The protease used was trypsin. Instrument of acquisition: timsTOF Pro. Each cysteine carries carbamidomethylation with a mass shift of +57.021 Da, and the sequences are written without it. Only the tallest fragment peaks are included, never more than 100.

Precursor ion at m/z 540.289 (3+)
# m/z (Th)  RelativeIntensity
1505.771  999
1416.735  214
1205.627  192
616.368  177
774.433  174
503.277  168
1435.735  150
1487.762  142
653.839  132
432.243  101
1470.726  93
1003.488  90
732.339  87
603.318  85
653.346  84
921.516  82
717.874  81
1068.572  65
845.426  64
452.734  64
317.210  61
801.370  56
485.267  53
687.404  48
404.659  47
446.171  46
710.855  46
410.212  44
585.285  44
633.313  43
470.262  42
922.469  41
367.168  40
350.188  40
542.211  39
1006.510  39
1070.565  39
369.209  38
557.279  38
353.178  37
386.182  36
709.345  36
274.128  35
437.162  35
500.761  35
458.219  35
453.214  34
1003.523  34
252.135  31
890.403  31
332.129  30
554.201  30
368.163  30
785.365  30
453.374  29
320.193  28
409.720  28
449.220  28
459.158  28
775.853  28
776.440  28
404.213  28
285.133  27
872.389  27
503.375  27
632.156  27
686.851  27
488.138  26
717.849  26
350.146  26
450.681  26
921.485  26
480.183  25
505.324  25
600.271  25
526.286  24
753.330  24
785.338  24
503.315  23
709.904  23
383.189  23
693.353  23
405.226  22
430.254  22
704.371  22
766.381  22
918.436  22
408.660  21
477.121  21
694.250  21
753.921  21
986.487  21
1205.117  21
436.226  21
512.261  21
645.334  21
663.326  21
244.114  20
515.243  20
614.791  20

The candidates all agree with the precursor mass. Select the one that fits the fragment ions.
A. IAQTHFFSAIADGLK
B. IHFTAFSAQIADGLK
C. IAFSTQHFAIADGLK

A, peptide IAQTHFFSAIADGLK.

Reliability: 0.99
Fragment ions:
y4+: 432.24
y5+: 503.28
y6+: 616.37
y7+: 687.40
y8+: 774.43
y9+: 921.52
y10+: 1068.57
y11+: 1205.63
y11++: 603.32
y12++: 653.84
y13++: 717.87
y14+: 1505.77
b7+: 845.43
b9+: 1003.49
y5-H2O+: 485.27
y9-NH3++: 452.73
y10-NH3++: 526.29
y12-NH3++: 645.33
y13-H2O+: 1416.74
y13-NH3++: 709.35
y14-H2O+: 1487.76
b8-NH3++: 458.22
b9-NH3+: 986.49
int(HF): 285.13
int(THF): 386.18
int(FFSA): 453.21